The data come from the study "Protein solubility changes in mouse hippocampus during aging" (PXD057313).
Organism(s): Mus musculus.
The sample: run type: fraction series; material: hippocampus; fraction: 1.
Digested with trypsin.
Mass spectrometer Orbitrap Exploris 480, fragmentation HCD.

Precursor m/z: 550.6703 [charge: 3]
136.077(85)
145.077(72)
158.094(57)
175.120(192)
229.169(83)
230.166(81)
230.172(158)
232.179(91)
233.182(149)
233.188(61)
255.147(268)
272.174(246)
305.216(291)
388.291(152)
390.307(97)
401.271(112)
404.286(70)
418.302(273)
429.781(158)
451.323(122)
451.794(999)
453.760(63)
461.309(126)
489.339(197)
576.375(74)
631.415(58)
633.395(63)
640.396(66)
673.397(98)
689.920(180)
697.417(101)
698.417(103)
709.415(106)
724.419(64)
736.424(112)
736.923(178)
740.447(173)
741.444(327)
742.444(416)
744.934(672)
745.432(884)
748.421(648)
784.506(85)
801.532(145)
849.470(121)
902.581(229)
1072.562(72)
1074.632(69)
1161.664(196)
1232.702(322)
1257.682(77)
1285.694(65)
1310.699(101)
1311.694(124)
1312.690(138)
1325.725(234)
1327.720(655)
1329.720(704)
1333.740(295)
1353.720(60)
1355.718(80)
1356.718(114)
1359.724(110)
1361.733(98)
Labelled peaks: y1 +R 175.120, y2 +P 272.174, y4 +PK[TMTpro] 801.532, y4(2+) 401.271, y5 +T 902.581, y5(2+) 451.794, y7 +GD 1074.632, y8 +S 1161.664, y9 +A 1232.702, b1 +[TMTpro]-L 418.302, b2 +A 489.339, b3 +S 576.375, b4 +G 633.395, b5 +D 748.421, b6 +T 849.470, b8(2+) +PK[TMTpro] 689.920, y1-NH3 158.094, y2-NH3 255.147, y4-NH3 784.506, a1 390.307, int TPK[TMTpro] 631.415, tag ion 305.216
What it could be:
1. [TMTpro]-LASGDTPK[TMTpro]PR - almost certain
PTMs: a TMTpro tag on the N-terminus and a TMTpro tag on K8 | Formula: C60[13C]14H126N16[15N]4O21 | Calculated monoisotopic mass: 1648.9757 Da | Precursor error: +8.1 ppm | Matched intensity: 39% | Backbone bonds with an ion: 8 of 9 | Taxon: Mus musculus | Residues whose order the peaks leave open: P7-K8